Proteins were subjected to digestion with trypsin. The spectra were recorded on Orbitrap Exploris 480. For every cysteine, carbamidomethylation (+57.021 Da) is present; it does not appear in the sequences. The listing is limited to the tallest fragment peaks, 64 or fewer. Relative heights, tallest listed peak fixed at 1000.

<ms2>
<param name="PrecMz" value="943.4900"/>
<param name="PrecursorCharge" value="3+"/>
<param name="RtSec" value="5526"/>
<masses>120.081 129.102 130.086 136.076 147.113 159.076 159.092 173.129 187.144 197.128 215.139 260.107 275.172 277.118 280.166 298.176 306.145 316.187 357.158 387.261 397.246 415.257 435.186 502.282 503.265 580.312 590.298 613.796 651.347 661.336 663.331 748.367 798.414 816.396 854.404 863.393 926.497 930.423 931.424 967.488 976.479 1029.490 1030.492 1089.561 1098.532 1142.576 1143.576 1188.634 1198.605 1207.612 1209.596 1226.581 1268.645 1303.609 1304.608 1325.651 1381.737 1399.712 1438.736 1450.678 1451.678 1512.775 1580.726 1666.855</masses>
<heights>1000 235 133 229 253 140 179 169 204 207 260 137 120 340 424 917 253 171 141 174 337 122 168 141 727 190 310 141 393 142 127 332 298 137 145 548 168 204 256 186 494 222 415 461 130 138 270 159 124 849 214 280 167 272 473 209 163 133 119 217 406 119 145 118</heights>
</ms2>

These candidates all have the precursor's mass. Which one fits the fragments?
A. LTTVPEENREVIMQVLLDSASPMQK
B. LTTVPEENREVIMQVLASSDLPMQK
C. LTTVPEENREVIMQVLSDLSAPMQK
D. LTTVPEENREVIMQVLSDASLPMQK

A = LTTVPEENREVIMQVLLDSASPMQK. Matched b and y fragment ions: 17 for A, 13 for B, 14 for C and 13 for D.

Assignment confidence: 0.99
Peak labels: 298.18 = b3-H2O; 1207.61 = y21 2+; 503.27 = y4; 863.39 = y8; 976.48 = y9; 1089.56 = y10; 397.25 = b4-H2O; 748.37 = y7; 590.30 = y5; 215.14 = b2; 147.11 = y1; 129.10 = y1-H2O; 197.13 = b2-H2O; 187.14 = a2; 387.26 = a4; 316.19 = b3; 1268.65 = b11; 1381.74 = b12; 1188.63 = y11; 661.34 = y6; 357.16 = internal PMQ; 260.11 = internal MQ; 130.09 = y1-NH3; 1198.61 = y21-H2O 2+; 415.26 = b4; 275.17 = y2; 1512.78 = b13
Probably mixed in: SAFEFCIVNYEDYVK (2+, m/z 942.43): 159.08 = b2; 306.15 = b3; 435.19 = b4; 930.42 = y7; 1029.49 = y8; 1142.58 = y9